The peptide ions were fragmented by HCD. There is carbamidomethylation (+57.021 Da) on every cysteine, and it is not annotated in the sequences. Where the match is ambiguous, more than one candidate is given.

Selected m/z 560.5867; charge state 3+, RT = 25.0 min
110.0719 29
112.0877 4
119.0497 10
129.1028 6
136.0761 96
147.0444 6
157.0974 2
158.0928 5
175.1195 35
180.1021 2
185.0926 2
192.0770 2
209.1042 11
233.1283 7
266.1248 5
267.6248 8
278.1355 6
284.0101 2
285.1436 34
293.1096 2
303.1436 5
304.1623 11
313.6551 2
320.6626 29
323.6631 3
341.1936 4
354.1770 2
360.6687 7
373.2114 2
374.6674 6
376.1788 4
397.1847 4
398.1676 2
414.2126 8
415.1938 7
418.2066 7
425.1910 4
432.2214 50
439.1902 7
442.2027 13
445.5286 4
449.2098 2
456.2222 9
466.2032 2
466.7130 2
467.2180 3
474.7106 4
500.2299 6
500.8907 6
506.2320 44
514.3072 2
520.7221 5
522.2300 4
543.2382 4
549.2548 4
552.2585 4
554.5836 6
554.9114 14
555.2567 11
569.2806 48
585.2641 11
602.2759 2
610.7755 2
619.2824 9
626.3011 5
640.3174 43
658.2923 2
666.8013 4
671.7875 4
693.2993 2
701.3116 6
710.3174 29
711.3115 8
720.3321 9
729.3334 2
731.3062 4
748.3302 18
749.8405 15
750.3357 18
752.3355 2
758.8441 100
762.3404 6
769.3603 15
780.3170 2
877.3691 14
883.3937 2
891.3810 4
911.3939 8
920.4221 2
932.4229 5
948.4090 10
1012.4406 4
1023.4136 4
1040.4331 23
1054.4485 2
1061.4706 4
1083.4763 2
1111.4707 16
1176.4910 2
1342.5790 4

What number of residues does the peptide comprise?
Peptide length = 13 residues.

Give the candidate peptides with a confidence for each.
YPSRDEYEAHQER, high, 99%

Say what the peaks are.
imm. H 110.0719
imm. R-NH3 112.0877
imm. Y 136.0761
int. PS-CO 157.0974
y1-NH3 158.0928
y1 175.1195
int. PS 185.0926
int. AH 209.1042
a2 233.1283
int. HQ 266.1248
y4^2+ 285.1436
y2 304.1623
y5^2+ 320.6626
int. PSR 341.1936
b6^2+ 374.6674
y6-H2O^2+ 376.1788
y3-H2O 414.2126
y3-NH3 415.1938
y3 432.2214
int. PSRD 456.2222
int. EAHQ 466.2032
y7^2+ 466.7130
y12^3+ 506.2320
b8^2+ 520.7221
y8-H2O^2+ 522.2300
y4-NH3 552.2585
precursor-H2O^3+ 554.5836
precursor-NH3^3+ 554.9114
y4 569.2806
int. PSRDE 585.2641
b5 619.2824
y5 640.3174
y10-NH3^2+ 658.2923
y10^2+ 666.8013
y11-H2O^2+ 701.3116
y11^2+ 710.3174
a6 720.3321
b6-NH3 731.3062
b6 748.3302
y12-H2O^2+ 749.8405
y12-NH3^2+ 750.3357
y6-NH3 752.3355
y12^2+ 758.8441
y6 769.3603
a7 883.3937
b7 911.3939
y7 932.4229
a8 1012.4406
b8-NH3 1023.4136
b8 1040.4331
y8 1061.4706
a9 1083.4763
b9 1111.4707
y9 1176.4910